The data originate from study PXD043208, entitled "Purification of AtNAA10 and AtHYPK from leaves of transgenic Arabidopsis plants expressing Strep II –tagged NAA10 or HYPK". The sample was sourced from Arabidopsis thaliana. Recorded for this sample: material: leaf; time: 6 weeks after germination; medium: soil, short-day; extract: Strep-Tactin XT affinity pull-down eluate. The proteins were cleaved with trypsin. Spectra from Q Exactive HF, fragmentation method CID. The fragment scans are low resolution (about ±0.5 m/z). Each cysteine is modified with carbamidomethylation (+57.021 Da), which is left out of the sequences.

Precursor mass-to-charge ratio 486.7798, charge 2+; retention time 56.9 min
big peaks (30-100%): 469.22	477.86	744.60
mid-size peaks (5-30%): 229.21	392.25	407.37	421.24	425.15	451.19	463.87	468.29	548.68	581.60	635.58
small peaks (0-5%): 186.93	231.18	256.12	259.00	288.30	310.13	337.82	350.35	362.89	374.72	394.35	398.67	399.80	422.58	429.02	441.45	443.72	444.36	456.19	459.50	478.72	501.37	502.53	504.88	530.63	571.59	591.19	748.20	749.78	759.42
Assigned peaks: 229.21 y(2) +PL | 392.25 y(3) +Y | 635.58 y(5) +SR | 374.72 y(6)^2+ +L | 425.15 b(4) | 581.60 b(5) +R | 744.60 b(6) +Y | 421.24 b(7)^2+ +P | 407.37 b(4)-H2O | 477.86 precursor-H2O^2+
Candidate: [Gln->pyro-Glu]-QLLSRYPL 0.99
Chemical formula: C46H73N11O12; Calculated mass: 971.5440 Da; Explained intensity: 62%; Cleavages seen: 6 of 7